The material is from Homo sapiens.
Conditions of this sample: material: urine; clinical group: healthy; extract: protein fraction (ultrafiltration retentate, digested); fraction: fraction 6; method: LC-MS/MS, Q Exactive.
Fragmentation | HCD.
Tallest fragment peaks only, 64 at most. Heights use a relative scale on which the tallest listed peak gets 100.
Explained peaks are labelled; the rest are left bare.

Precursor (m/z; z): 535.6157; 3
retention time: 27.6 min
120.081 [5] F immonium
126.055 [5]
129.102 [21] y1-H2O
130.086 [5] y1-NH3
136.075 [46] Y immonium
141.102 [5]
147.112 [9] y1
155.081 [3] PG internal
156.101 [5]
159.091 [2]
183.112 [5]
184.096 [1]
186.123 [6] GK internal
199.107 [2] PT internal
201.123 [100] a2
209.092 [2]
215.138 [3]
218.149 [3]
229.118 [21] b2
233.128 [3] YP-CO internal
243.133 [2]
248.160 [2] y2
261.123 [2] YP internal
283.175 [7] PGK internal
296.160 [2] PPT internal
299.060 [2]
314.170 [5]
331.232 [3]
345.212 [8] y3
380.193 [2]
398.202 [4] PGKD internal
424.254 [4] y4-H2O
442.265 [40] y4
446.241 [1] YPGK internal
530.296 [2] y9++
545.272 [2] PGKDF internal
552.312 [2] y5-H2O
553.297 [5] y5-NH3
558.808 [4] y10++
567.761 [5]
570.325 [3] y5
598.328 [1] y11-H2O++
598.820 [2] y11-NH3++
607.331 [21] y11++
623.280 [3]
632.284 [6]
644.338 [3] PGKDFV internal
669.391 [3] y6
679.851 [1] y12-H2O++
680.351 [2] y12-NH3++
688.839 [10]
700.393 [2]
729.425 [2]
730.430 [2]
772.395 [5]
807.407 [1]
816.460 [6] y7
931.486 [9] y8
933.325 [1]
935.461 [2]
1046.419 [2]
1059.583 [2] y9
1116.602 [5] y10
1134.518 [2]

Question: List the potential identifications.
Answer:
1. DIYPGKDFVQPPTK [0.99]

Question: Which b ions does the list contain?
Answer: b2.

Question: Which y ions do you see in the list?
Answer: y1, y2, y3, y4, y5, y6, y7, y8, y9, y10 and y11.